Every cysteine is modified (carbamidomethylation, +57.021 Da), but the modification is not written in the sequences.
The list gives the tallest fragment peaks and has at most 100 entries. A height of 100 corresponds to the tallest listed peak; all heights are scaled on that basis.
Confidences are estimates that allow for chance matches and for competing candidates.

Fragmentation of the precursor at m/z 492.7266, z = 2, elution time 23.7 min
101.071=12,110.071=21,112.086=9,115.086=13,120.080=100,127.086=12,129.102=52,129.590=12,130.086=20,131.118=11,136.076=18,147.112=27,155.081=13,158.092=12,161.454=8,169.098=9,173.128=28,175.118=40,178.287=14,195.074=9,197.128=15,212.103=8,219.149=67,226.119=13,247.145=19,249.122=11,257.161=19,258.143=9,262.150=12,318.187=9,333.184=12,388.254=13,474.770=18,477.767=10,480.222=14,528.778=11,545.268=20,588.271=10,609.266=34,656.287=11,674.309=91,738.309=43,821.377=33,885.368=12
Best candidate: VFEEM(+15.99)ASR, firm, 99%
Formula: C41H65N11O15S; Theoretical neutral mass: 983.4382 Da; Mass error: +0.4 ppm; Intensity explained: 54%; Bonds covered: 7 of 7; Precursor neutral mass: 983.439 Da; Residues whose order the peaks leave open: none
Annotation: y1 = 175.118, y2 = 262.150, y3 = 333.184, y4 = 480.222, y5 = 609.266, y6 = 738.309, y7 = 885.368, b2 = 247.145, y1-NH3 = 158.092, y5-CH4SO = 545.268, y6-CH4SO = 674.309, y7-CH4SO = 821.377, a2 = 219.149, Imm-R-NH3 = 112.086, Imm-F = 120.080

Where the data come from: Source organism: Homo sapiens. The proteins had been digested by trypsin. The instrument in this experiment was Orbitrap Fusion Lumos; ions were fragmented by HCD.